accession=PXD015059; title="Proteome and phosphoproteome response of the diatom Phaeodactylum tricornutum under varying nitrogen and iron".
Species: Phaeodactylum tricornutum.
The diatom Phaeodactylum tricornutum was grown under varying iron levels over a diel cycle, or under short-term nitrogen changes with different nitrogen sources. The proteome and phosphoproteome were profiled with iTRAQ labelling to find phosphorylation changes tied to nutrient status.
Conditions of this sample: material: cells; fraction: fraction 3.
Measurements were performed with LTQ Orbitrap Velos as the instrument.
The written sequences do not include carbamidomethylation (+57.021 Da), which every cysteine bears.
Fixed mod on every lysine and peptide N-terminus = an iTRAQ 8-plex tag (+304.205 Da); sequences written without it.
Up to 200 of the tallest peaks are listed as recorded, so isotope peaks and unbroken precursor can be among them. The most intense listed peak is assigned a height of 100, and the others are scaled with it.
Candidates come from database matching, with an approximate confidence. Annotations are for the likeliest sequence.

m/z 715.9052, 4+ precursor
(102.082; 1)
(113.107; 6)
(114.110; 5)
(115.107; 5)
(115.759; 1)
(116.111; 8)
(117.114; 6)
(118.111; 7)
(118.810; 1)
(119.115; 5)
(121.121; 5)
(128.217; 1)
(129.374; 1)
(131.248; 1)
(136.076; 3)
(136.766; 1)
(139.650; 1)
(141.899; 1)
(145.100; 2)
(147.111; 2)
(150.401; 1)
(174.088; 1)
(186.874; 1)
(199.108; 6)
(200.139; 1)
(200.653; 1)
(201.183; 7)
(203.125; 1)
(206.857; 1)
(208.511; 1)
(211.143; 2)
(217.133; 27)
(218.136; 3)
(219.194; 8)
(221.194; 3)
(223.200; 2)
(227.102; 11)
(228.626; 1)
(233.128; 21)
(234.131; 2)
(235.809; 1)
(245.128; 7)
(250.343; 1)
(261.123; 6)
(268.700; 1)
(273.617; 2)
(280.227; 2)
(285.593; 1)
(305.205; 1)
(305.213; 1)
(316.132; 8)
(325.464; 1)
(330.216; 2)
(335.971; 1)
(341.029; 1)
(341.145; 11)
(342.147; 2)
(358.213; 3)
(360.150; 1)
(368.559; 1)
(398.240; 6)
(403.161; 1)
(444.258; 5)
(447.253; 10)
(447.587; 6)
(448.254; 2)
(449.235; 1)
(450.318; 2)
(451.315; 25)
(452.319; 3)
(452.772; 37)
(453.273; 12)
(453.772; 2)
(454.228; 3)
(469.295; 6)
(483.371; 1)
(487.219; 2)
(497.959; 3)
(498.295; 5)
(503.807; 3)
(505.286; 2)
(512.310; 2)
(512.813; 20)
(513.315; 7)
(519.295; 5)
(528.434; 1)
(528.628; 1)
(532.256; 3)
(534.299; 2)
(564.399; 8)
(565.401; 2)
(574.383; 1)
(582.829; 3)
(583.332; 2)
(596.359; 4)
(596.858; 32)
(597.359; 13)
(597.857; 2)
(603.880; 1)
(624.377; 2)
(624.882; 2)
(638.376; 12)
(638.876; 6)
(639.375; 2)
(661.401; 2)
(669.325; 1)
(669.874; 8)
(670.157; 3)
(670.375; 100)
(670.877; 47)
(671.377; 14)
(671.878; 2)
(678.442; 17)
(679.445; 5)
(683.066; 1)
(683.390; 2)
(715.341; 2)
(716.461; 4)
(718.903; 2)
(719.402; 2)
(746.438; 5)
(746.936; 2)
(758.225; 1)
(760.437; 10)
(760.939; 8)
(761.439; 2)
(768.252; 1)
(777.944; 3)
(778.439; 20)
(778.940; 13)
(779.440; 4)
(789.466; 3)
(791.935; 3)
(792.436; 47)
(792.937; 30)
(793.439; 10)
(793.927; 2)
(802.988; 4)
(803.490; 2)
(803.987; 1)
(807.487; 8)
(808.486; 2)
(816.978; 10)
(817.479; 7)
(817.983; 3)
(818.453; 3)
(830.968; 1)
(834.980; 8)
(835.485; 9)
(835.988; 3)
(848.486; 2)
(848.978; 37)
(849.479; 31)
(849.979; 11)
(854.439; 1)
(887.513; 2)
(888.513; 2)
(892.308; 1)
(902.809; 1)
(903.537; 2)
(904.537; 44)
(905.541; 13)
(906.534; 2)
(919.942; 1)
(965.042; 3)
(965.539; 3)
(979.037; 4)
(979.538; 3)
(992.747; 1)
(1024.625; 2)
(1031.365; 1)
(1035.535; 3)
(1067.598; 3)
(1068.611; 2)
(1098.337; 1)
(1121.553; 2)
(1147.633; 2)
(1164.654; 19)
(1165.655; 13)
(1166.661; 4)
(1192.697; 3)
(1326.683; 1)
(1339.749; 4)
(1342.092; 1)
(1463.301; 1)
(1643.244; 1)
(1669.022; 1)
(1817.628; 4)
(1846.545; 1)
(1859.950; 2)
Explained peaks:
mz,ion
451.315,y1 +K
564.399,y2 +L
678.442,y3 +N
807.487,y4 +E
904.537,y5 +P
452.772,y5^2+
1067.598,y6 +Y
534.299,y6^2+
1164.654,y7 +P
582.829,y7^2+
505.286,b2 +AE
469.295,b3^2+ +K
1024.625,b4 +S
512.813,b4^2+
596.858,b6^2+ +PA
1339.749,b7 +M(ox)
670.375,b7^2+
718.903,b8^2+ +P
792.436,b9^2+ +F
848.978,b10^2+ +L
979.037,b12^2+ +PY
789.466,y4-H2O
887.513,y5-NH3
444.258,y5-NH3^2+
1147.633,y7-NH3
503.807,b4-H2O^2+
199.108,internal PE-CO
211.143,internal LP
217.133,internal PF-CO
227.102,internal PE
233.128,internal PY-CO
245.128,internal PF
261.123,internal PY
316.132,internal PAM(ox)
341.145,internal PEN
358.213,internal PFL
403.161,internal SPAM(ox)
454.228,internal PENL
487.219,internal PYPE
746.438,internal EKSP
136.076,immonium Y
305.213,tag ion
113.107,tag reporter
114.110,tag reporter
115.107,tag reporter
116.111,tag reporter
117.114,tag reporter
118.111,tag reporter
119.115,tag reporter
121.121,tag reporter
218.136,internal PF-CO M+1
234.131,internal PY-CO M+1
342.147,internal PEN M+1
452.319,y1 M+1
453.273,y5^2+ M+1
453.772,y5^2+ M+2
513.315,b4^2+ M+1
565.401,y2 M+1
583.332,y7^2+ M+1
597.359,b6^2+ M+1
597.857,b6^2+ M+2
670.877,b7^2+ M+1
671.377,b7^2+ M+2
671.878,b7^2+ M+3
679.445,y3 M+1
719.402,b8^2+ M+1
792.937,b9^2+ M+1
793.439,b9^2+ M+2
793.927,b9^2+ M+3
808.486,y4 M+1
849.479,b10^2+ M+1
849.979,b10^2+ M+2
905.541,y5 M+1
906.534,y5 M+2
979.538,b12^2+ M+1
1068.611,y6 M+1
1165.655,y7 M+1
1166.661,y7 M+2
Peptide: AEKSPAM(ox)PFLPYPENLK 0.99
Precursor error: -1.9 ppm
Share of listed intensity explained: 72%
Backbone bonds with an ion: 14 of 16
Observed mass: 2859.592 Da
Residues whose order the peaks leave open: A1-E2, P5-A6